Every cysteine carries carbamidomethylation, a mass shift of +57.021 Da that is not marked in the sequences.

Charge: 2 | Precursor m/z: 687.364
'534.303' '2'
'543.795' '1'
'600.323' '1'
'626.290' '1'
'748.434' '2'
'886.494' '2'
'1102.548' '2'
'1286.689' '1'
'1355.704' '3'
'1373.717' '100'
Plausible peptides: {"SSLSNHK(+86.04)YVPR": 0.40}
Marked peaks: y(4)+ at 534.303, y(8)++ at 543.795, y(9)++ at 600.323, b(6)+ at 626.290, y(5)+ at 748.434, b(9)+ at 1102.548, y(10)+ at 1286.689, parent+ at 1373.717

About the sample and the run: The sample was obtained from Mus musculus. The study asks whether protein lactylation drives the transition from acute kidney injury to chronic kidney disease in mice. Severe and moderate ischemic AKI models (35 or 25 min bilateral renal ischemia) were compared, and the lactylome of kidney tissue was profiled over time after injury. Sample conditions: material: kidney. Proteolysis: trypsin. Recorded on timsTOF Pro. The peak lists were processed by MaxQuant, which moves fragments of known charge to their 1+ m/z.